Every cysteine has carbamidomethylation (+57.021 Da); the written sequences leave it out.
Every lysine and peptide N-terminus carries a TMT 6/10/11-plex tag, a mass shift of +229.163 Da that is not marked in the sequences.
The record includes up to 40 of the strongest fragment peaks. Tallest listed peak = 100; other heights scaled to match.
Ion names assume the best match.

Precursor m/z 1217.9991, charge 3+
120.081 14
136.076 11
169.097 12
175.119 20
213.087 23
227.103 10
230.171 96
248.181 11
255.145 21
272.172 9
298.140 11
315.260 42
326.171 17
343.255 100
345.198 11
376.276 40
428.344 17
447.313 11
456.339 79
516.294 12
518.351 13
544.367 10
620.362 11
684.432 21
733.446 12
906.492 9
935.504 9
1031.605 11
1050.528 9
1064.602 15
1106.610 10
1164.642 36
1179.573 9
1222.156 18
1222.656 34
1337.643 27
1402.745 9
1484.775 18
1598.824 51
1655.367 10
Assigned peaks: y1 = 175.119, y2 = 272.172, y4 = 516.294, y9 = 1031.605, y12 = 1402.745, y18^2 = 1064.602, y20^2 = 1164.642, y21^2 = 1222.156, y26^2 = 1484.775, y28^2 = 1598.824, y29^2 = 1655.367, b1 = 343.255, b2 = 456.339, b4 = 684.432, y2-NH3 = 255.145, a1 = 315.260, a2 = 428.344, PA internal = 169.097, PAE internal = 298.140, imm(F) = 120.081, cleaved tag = 230.171, y21^2+i = 1222.656
Best match: LLPMPAELDDAELRETLINQEAALFLPFPR
Assignment confidence: very likely
Modified residues: only the fixed ones
Theoretical neutral mass: 3650.9585 Da
Error: +4.6 ppm
Intensity explained: 72%
Bonds covered: 11 of 29
Neutral mass: 3650.975 Da
Residues the ladder does not order: P3-M4, P5-D9, A11-E12, L13-I18, N19-E21, A22-L26, P27-F28

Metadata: Biological source: Synechococcus elongatus PCC 7942 = FACHB-805. Recorded for this sample: strain: PCC 7942; method: TMT labelling, nanoLC-MS/MS Q Exactive HF-X, HCD DDA; mixed conditions: uninduced, 2 h induced, 4 h induced degron system (3 replicates each). Digestion: trypsin.